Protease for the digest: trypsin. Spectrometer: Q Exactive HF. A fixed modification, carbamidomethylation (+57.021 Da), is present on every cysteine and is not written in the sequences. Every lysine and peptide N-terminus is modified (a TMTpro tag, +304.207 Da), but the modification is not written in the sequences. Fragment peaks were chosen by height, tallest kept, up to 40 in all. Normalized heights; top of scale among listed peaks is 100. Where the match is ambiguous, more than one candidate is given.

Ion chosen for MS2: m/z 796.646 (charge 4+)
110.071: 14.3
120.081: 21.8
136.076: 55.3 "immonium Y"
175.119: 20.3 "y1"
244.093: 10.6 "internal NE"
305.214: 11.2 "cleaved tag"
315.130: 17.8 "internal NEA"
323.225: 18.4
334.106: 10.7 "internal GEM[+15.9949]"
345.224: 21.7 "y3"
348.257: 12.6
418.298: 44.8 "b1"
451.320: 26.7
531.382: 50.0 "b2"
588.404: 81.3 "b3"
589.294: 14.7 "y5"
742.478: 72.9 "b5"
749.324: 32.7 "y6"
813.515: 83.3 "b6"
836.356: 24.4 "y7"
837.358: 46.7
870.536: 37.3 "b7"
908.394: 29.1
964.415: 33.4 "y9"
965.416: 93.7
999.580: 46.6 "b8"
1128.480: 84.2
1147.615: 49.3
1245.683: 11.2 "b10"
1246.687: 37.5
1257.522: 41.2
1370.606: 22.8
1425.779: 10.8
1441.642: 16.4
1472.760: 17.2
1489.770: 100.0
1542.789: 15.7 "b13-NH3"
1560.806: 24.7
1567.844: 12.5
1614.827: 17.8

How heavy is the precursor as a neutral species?
Applying (m/z − 1.00728) × 4 yields 3182.555 Da.

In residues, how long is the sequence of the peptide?
28 residues long.

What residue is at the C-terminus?
Arginine, i.e. R.

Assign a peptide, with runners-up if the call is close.
- ILGPGAGEM[+15.9949]VNEAALALEYGASCEDVAR [99%]